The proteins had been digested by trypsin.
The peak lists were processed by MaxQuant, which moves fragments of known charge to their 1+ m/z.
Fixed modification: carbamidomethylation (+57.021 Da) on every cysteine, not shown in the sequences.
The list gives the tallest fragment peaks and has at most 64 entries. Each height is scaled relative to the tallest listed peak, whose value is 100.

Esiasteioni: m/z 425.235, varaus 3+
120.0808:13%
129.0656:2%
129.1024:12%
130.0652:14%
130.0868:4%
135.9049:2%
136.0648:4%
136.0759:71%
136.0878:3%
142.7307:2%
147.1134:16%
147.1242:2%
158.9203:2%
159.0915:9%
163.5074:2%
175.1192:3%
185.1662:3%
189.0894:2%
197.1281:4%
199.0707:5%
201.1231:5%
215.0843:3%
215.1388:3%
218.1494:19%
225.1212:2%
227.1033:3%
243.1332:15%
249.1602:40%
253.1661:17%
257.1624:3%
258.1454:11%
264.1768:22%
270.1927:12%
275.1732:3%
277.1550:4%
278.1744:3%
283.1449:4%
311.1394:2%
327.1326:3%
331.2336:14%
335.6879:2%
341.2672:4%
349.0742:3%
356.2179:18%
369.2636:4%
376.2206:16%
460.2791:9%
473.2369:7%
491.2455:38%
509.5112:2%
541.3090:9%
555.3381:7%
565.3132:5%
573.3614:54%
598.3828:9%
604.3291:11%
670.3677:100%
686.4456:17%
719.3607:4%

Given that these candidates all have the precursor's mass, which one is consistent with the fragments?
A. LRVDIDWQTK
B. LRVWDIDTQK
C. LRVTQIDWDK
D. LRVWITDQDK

B

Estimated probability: 0.99
Peaks accounted for:
m/z 129.1024: y1-H2O
m/z 130.0868: y1-NH3
m/z 147.1134: y1
m/z 159.0915: imm. W
m/z 253.1661: b2-NH3
m/z 257.1624: y2-H2O
m/z 258.1454: y2-NH3
m/z 270.1927: b2
m/z 275.1732: y2
m/z 278.1744: b4^2+
m/z 335.6879: b5^2+
m/z 341.2672: a3
m/z 369.2636: b3
m/z 376.2206: y3
m/z 473.2369: y4-H2O
m/z 491.2455: y4
m/z 555.3381: b4
m/z 604.3291: y5
m/z 670.3677: b5
m/z 719.3607: y6